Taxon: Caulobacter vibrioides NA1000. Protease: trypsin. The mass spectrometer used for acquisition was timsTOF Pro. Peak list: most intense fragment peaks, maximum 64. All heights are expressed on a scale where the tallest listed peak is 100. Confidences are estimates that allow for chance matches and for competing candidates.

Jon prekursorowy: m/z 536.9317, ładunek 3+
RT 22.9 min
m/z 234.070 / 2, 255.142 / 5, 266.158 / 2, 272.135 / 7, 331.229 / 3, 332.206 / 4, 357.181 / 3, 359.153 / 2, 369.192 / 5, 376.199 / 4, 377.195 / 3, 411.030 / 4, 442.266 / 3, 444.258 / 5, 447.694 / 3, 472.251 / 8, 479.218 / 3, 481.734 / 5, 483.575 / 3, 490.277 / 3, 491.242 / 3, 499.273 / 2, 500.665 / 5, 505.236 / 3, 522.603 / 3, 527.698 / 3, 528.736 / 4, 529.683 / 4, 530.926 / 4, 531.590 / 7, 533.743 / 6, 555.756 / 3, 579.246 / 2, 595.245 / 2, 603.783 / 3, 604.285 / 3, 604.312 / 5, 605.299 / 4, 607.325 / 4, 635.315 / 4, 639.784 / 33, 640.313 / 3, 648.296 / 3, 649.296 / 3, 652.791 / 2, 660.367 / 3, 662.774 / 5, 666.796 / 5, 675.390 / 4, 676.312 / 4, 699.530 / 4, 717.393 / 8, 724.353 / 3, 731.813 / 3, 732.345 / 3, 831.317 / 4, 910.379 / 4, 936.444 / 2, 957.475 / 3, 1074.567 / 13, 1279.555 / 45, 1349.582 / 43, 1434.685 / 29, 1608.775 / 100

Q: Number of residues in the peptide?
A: It has 13 residues.

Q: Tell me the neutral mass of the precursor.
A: 1607.773 Da, found by subtracting 1.00728 from the m/z and multiplying the difference by 3.

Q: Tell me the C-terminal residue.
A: Lysine [K].

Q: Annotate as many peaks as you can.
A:
  331.229 y3 +ALK
  272.135 b2 +RD
  472.251 b4 +SL
  635.315 b5 +Y
  910.379 b7 +C(cam)D
  533.743 b8²⁺ +R
  639.784 b10²⁺ +PD
  1349.582 b11 +A
  479.218 y8-NH3²⁺
  1434.685 y12-H2O
  666.796 b11-NH3²⁺
  444.258 a4
  530.926 precursor-H2O³⁺
  1608.775 precursor

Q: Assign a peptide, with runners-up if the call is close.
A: RDSLYC(cam)DRPDALK
Posterior probability: 99%

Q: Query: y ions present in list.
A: y3.

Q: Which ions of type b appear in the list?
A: b2, b4, b5, b7, b8, b10 and b11.